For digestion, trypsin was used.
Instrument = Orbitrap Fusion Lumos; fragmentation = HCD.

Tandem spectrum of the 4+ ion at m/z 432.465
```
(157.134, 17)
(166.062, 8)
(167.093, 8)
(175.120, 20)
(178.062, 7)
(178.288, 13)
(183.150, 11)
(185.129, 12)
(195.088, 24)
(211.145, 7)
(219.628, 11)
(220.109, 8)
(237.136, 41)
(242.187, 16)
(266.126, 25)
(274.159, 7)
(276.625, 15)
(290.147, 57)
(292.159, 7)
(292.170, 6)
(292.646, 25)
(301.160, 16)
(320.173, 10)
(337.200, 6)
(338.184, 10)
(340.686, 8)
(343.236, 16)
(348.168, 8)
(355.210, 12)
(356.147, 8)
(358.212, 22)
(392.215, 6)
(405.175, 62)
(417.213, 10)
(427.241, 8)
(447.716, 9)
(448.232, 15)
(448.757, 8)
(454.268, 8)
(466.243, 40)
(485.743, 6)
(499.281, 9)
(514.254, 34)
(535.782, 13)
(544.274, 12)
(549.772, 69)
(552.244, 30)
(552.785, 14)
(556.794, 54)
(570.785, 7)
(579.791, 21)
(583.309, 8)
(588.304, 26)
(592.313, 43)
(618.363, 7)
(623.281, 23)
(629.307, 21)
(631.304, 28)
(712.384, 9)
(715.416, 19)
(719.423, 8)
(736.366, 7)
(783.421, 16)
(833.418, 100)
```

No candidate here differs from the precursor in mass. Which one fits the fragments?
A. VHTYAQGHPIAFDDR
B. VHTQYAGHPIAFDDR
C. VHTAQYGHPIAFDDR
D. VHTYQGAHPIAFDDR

Candidate B, VHTQYAGHPIAFDDR. Matched b and y fragment ions: 16 for A, 20 for B, 16 for C and 17 for D.

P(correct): 0.99
Explained peaks: 157.134 -> internal IA-CO, 167.093 -> internal GH-CO, 175.120 -> y1, 183.150 -> internal PI-CO, 185.129 -> internal IA, 195.088 -> internal GH, 211.145 -> internal PI, 237.136 -> b2, 266.126 -> internal AGH, 276.625 -> y4++, 290.147 -> y2, 320.173 -> b3-H2O, 338.184 -> b3, 348.168 -> y12++++, 405.175 -> y3, 417.213 -> y7++, 447.716 -> b8++, 448.232 -> b4-H2O, 466.243 -> b4, 485.743 -> y8++, 514.254 -> y9++, 544.274 -> b10-NH3++, 549.772 -> y10++, 552.244 -> y4, 552.785 -> b10++, 579.791 -> b11-NH3++, 588.304 -> b11++, 623.281 -> y5, 629.307 -> b5, 631.304 -> y11++, 736.366 -> y6, 833.418 -> y7